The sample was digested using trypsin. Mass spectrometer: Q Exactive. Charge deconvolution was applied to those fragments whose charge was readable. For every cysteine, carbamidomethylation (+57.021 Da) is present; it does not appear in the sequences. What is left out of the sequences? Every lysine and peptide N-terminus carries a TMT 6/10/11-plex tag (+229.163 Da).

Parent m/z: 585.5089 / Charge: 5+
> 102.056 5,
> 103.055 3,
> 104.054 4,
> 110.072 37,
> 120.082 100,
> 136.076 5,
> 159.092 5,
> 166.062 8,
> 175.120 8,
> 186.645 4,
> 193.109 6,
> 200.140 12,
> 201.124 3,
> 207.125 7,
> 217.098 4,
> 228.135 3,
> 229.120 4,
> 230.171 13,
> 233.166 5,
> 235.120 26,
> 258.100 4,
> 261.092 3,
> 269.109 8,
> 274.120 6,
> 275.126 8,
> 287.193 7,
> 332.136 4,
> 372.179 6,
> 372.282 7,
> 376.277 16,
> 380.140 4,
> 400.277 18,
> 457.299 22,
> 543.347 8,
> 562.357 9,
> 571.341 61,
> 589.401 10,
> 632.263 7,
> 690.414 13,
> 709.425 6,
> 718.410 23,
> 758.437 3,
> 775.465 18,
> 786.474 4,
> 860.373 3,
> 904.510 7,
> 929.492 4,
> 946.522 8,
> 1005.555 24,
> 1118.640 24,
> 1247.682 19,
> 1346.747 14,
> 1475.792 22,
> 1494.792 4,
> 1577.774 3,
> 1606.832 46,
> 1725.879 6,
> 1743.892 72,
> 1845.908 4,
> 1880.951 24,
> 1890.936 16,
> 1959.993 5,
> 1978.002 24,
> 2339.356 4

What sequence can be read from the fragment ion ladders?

The precursor at m/z 585.5089 with charge 5+ has a neutral mass of 2922.508 Da.

y series, read from the C-terminus, starting from water plus a proton (19.018):
y1 175.120: +156.102 = R
y3 589.401: +414.281 = a mass that would fit G + K(+229.16)
y? 775.465: +186.064 = a mass that would fit W, or A + D, or E + G
y? 904.510: +129.045 = E
y? 1005.555: +101.045 = T
y? 1118.640: +113.085 = L/I
y? 1247.682: +129.042 = E
y? 1346.747: +99.065 = V
y? 1475.792: +129.045 = E
y? 1606.832: +131.040 = M
y? 1743.892: +137.060 = H
y? 1880.951: +137.059 = H
y? 1978.002: +97.051 = P
From the end of the y ladder to the whole peptide (MH+): 945.51 = an unread stretch

From a start of one proton (1.007), the b ions read from the N-terminal end:
b1 287.193: +286.186 = G with the terminal +229.16
b2 400.277: +113.084 = L/I
b3 457.299: +57.022 = G
b4 571.341: +114.042 = N
b5 718.410: +147.069 = F
b7 946.522: +228.112 = a mass that would fit D + L/I, or E + V, or M + P
b? 1577.774: +631.252 = an unread stretch

What the steps support is GLGNF(228.112 Da)PHHMEVELTE(186.064 Da)(414.281 Da)R; they leave the rest open. I and L are not distinguished.

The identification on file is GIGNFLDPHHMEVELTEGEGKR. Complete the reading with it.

228.112 = LD (calculated 228.111)
186.064 = GE (calculated 186.064)
414.281 = GK[+229.1629] (calculated 414.279)
Its calculated mass is 2922.506 Da, and the precursor gives 2922.508.

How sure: high
What each peak is: 175.120 y1, 589.401 y3, 775.465 y5, 904.510 y6, 1005.555 y7, 1118.640 y8, 1247.682 y9, 1346.747 y10, 1475.792 y11, 1606.832 y12, 1743.892 y13, 1880.951 y14, 1978.002 y15, 287.193 b1, 400.277 b2, 457.299 b3, 571.341 b4, 718.410 b5, 946.522 b7, 1577.774 b12, 758.437 y5-NH3, 1725.879 y13-H2O, 1959.993 y15-H2O, 929.492 b7-NH3, 372.282 a2, 543.347 a4, 690.414 a5, 201.124 LD-CO internal, 207.125 PH-CO internal, 229.120 LD internal, 235.120 PH internal, 261.092 ME internal, 269.109 HM internal, 275.126 HH internal, 372.179 PHH internal, 632.263 PHHME internal, 102.056 imm(E), 104.054 imm(M), 110.072 imm(H), 120.082 imm(F), 230.171 tag ion